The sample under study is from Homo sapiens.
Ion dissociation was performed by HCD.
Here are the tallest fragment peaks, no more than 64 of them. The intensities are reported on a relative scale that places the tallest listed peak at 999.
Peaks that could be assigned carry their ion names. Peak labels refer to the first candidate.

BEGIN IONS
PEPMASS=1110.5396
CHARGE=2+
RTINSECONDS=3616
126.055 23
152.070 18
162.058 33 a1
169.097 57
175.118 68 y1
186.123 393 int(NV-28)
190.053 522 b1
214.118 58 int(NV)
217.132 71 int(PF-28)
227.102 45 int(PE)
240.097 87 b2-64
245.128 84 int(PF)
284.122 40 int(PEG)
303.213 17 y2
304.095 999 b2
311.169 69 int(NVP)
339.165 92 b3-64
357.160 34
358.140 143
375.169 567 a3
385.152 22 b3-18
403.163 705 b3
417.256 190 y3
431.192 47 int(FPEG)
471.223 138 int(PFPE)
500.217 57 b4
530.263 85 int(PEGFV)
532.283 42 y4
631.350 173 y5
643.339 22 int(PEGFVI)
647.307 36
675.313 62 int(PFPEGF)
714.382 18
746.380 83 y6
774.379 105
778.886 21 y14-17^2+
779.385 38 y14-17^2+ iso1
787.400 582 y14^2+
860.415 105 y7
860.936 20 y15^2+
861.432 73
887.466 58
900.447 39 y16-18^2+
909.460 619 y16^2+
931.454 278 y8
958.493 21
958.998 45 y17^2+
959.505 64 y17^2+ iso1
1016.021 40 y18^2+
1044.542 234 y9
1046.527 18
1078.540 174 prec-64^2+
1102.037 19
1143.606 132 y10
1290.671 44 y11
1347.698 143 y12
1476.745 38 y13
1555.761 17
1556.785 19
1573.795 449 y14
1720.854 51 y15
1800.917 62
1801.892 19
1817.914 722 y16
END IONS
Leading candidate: [+42.0106]-M[+15.9949]NVPFPEGFVIANDVDNKR
Confidence in the match: very high
Could also be: none in contention
PTMs: acetylation on the N-terminus and oxidation on M1 | Elemental formula: C98H150N26O31S | Theoretical neutral mass: 2219.0681 Da | Error: -1.6 ppm | Share of listed intensity explained: 92% | Bonds covered: 18 of 18 | Protein: RNA cytosine C(5)-methyltransferase NSUN2 (NSUN2, Q08J23) | Residues: 202-220